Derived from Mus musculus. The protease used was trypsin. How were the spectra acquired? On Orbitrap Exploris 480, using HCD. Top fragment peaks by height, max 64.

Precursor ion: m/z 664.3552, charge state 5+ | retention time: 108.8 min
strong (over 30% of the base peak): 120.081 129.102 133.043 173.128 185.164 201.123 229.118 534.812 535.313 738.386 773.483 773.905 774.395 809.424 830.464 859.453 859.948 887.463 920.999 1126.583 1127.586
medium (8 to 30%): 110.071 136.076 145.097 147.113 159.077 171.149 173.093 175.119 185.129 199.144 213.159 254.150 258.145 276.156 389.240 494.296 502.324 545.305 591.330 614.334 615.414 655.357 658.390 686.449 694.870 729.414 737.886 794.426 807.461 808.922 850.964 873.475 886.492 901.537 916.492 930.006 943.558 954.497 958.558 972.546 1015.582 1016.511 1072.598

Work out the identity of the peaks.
{"imm H": 110.071, "imm F": 120.081, "y1-H2O": 129.102, "imm C(cam)": 133.043, "y1": 147.113, "a2": 185.164, "b2": 213.159, "y2-H2O": 258.145, "y2": 276.156, "y3": 389.240, "y4": 502.324, "b17+++": 591.330, "y5": 615.414, "y6": 686.449, "y7": 773.483, "y16++": 773.905, "b15++": 794.426, "y17++": 809.424, "b16++": 850.964, "b8": 859.453, "b17++": 886.492, "y9": 901.537, "b18-H2O++": 920.999, "b18++": 930.006, "y10": 958.558, "b9": 972.546, "y11": 1015.582, "y12": 1072.598}

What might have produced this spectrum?
IVVHMAHALKPGEFGLASIC[+57.0215]NGGGGASALLIEK [firm]

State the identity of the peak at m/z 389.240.
m/z 389.240 represents y3, namely the last 3 residues (IEK), charge 1+.

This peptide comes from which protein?
Acetyl-CoA acetyltransferase, mitochondrial (Acat1, Q8QZT1), residues 391 to 423.

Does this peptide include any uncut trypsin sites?
The peptide contains none.

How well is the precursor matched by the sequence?
The error is -0.8 ppm, given a calculated m/z of 664.3558.